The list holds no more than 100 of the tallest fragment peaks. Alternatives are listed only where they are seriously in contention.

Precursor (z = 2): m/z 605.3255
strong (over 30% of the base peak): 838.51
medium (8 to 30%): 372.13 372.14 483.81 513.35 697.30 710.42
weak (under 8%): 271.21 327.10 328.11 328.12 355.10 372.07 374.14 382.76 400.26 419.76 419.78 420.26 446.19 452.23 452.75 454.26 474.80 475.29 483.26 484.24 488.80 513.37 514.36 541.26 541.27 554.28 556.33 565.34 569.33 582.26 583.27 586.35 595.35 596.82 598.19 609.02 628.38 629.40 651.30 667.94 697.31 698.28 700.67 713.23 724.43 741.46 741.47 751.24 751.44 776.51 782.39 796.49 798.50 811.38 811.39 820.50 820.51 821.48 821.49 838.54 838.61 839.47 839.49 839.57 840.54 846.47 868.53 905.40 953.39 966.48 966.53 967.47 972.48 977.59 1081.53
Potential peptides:
1. Y[Phospho]KPLDLRPK (confident)
Intensity explained: 52%
Bonds covered: 7 of 8
Protein: Large ribosomal subunit protein uL29 (RPL35, P42766)
Protein's organism: Homo sapiens
Precursor neutral mass: 1208.636 Da
Peak labels:
b2-17 355.10
b2 372.14
y3 400.26
y7^2 419.76
y8-18^2 474.80
y8-17^2 475.29
y8^2 483.81
y4 513.35
a4 554.28
precursor-98^2 556.33
b4 582.26
precursor-17^2 596.82
y5 628.38
b5 697.30
y6-17 724.43
y6 741.46
y7-18 820.50
y7-17 821.49
y7 838.51
b7 966.48

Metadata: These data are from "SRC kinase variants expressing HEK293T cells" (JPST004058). In terms of species, the sample is from Homo sapiens. Protease for the digest: trypsin.